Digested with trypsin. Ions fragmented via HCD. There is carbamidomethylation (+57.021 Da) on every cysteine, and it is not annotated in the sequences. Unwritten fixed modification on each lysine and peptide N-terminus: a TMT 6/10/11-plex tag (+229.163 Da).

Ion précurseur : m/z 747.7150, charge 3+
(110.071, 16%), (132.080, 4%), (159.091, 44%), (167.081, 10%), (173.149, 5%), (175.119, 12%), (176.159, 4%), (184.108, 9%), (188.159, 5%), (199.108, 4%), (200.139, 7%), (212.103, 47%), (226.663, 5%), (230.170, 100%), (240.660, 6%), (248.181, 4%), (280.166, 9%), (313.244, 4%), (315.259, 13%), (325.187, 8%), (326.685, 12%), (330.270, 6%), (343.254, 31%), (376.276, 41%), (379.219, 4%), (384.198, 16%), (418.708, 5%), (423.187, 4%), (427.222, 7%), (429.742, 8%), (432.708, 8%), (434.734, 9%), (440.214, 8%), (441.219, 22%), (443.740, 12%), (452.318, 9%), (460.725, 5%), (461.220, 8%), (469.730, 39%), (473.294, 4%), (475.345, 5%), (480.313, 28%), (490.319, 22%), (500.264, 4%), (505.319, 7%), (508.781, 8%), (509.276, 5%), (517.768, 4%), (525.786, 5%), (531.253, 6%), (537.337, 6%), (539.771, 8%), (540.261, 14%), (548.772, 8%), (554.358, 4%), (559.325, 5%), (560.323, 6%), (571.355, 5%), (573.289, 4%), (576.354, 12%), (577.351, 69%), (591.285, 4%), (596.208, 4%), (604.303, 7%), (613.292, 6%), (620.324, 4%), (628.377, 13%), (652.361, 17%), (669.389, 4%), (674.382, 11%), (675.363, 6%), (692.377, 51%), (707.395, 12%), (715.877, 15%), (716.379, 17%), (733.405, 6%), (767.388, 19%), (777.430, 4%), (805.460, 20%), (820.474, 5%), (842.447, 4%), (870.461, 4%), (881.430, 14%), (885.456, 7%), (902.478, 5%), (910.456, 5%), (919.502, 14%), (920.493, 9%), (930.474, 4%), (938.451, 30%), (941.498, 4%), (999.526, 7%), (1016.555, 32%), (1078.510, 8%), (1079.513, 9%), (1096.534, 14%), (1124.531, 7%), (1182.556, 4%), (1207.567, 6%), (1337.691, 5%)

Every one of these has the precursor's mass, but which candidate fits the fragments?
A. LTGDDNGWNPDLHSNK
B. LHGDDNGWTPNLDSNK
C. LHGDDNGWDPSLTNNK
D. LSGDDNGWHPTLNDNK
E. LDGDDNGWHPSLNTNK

Option B, LHGDDNGWTPNLDSNK. The b and y ion matches total 4 for A, 22 for B, 15 for C, 3 for D and 3 for E.

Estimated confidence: near certain, 99%
Fragment matches: y1 at 376.28; y2 at 490.32; y3 at 577.35; y4 at 692.38; y5 at 805.46; y6 at 919.50; y7 at 1016.56; y7++ at 508.78; b1 at 343.25; b2 at 480.31; b2++ at 240.66; b3 at 537.34; b4 at 652.36; b4++ at 326.69; b5 at 767.39; b5++ at 384.20; b6 at 881.43; b6++ at 441.22; b7 at 938.45; b7++ at 469.73; b8 at 1124.53; b9++ at 613.29; y2-NH3 at 473.29; y3-NH3 at 560.32; y6-NH3 at 902.48; y7-NH3 at 999.53; y7-NH3++ at 500.26; b6-NH3++ at 432.71; b7-H2O++ at 460.73; b7-NH3++ at 461.22; b9-H2O at 1207.57; a1 at 315.26; a2 at 452.32; a7 at 910.46; a8 at 1096.53; PN-CO internal at 184.11; TP internal at 199.11; PN internal at 212.10; PNL internal at 325.19; PNLD internal at 440.21; Imm-H at 110.07; Imm-W at 159.09; intact tag at 230.17